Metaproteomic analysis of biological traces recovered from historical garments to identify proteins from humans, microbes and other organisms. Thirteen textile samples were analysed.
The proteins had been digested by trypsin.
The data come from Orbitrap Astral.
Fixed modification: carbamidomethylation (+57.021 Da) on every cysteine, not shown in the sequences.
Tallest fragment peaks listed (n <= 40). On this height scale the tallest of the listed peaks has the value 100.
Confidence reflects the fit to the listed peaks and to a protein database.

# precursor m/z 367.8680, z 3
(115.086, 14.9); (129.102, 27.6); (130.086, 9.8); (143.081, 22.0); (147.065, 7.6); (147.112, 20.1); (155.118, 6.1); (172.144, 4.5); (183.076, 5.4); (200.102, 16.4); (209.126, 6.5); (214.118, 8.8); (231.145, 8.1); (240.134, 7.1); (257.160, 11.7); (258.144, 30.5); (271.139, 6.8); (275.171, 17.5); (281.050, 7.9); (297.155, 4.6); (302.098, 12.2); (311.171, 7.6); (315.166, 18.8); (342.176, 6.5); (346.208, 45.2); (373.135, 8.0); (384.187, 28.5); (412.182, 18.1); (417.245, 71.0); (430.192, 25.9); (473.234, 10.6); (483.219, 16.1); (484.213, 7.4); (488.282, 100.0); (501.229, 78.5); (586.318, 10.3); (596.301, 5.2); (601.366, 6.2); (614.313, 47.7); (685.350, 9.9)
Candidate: KADDALAAAQK
Estimated confidence: 0.99
Modified residues: none
Molecular formula: C46H80N14O17
Order not fixed by the main ion series: K1-D3
Annotation:
(115.086, 14.9) "int AA-CO"; (129.102, 27.6) "y1-H2O"; (130.086, 9.8) "y1-NH3"; (143.081, 22.0) "int AA"; (147.065, 7.6) "?"; (147.112, 20.1) "y1"; (155.118, 6.1) "?"; (172.144, 4.5) "a2"; (183.076, 5.4) "?"; (200.102, 16.4) "int AQ"; (209.126, 6.5) "y4^2"; (214.118, 8.8) "int AAA"; (231.145, 8.1) "?"; (240.134, 7.1) "?"; (257.160, 11.7) "y2-H2O"; (258.144, 30.5) "y2-NH3"; (271.139, 6.8) "int AAQ"; (275.171, 17.5) "y2"; (281.050, 7.9) "?"; (297.155, 4.6) "b3-H2O"; (302.098, 12.2) "int ADD"; (311.171, 7.6) "?"; (315.166, 18.8) "b3"; (342.176, 6.5) "int AAAQ"; (346.208, 45.2) "y3"; (373.135, 8.0) "int ADDA"; (384.187, 28.5) "?"; (412.182, 18.1) "b4-H2O"; (417.245, 71.0) "y4"; (430.192, 25.9) "b4"; (473.234, 10.6) "a5"; (483.219, 16.1) "b5-H2O"; (484.213, 7.4) "?"; (488.282, 100.0) "y5"; (501.229, 78.5) "b5"; (586.318, 10.3) "a6"; (596.301, 5.2) "b6-H2O"; (601.366, 6.2) "y6"; (614.313, 47.7) "b6"; (685.350, 9.9) "b7"